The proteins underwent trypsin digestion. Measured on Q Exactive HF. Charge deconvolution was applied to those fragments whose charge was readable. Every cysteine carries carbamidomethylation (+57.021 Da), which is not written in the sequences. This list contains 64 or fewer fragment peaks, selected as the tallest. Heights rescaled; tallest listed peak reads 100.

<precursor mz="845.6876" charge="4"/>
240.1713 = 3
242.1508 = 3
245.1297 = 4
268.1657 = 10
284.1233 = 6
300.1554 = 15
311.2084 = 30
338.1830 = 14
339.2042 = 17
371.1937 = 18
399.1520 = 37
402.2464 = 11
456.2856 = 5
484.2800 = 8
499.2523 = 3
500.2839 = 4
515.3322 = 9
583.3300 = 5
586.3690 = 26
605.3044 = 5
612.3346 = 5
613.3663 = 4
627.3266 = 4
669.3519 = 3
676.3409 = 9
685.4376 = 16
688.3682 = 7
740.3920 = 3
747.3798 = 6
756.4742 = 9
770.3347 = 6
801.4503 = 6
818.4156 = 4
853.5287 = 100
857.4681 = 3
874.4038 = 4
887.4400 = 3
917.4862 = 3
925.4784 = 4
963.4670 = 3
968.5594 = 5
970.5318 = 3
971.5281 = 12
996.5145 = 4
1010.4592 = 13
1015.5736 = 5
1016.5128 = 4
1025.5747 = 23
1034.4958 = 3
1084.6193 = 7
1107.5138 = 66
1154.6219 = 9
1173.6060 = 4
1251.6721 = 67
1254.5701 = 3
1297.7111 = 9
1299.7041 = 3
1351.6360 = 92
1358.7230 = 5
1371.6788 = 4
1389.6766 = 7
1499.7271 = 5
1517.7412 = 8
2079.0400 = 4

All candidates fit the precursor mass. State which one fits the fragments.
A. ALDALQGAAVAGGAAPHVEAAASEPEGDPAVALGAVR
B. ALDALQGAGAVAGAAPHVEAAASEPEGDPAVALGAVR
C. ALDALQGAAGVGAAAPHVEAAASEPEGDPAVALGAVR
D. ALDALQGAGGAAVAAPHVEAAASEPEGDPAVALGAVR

Candidate D. Per candidate, the matched b and y ions number 16 for A, 16 for B, 16 for C and 18 for D.

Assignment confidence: 99%
Peaks accounted for: y9 = 853.53; y13 = 1251.67; int(PEGD) = 399.15; y6 = 586.37; y11 = 1025.57; b4 = 371.19; int(VAAP) = 339.20; y7 = 685.44; b3 = 300.16; y4 = 402.25; int(PAV) = 268.17; y8 = 756.47; y5 = 515.33; y12 = 1154.62; b5 = 484.28; int(PEG) = 284.12; y10 = 968.56; b6 = 612.33; int(PHVEAA) = 605.30; a5 = 456.29; b12 = 996.51; b11 = 925.48; b8 = 740.39; b7 = 669.35; int(LQ) = 242.15